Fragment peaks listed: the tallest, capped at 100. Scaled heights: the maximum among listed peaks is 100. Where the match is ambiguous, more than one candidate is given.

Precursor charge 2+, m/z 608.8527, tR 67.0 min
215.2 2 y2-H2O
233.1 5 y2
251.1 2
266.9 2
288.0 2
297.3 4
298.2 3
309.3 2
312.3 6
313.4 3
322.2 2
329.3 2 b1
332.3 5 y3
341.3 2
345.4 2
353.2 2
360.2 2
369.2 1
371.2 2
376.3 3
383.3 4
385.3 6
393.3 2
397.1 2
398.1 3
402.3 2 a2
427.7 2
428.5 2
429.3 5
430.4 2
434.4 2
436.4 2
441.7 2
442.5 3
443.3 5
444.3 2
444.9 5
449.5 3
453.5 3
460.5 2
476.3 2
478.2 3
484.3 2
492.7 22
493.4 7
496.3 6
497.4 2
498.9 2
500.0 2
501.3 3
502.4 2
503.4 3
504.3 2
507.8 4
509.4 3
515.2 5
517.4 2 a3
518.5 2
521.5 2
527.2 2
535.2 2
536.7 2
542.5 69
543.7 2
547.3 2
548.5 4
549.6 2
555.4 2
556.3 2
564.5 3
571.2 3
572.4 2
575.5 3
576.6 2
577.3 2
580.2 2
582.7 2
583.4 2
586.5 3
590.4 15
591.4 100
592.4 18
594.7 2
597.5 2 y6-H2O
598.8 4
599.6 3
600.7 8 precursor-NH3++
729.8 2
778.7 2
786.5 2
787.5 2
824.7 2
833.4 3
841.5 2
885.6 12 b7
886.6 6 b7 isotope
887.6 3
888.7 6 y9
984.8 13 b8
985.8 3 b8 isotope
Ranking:
1. [+229.1629]-VTDGALVVVD	0.50
Precursor neutral mass: 1215.691 Da

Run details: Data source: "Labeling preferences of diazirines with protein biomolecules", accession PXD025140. Sample from Homo sapiens. Conditions of this sample: strain: SK-N-SH; material: cells; extract: streptavidin enrichment of probe-labelled proteins, tryptic peptides; fraction: fraction 2. Enzyme used for proteolysis: trypsin. Fragmentation by CID; spectra measured on Orbitrap Fusion. Fragment masses are of low resolution, good to about 0.5 m/z.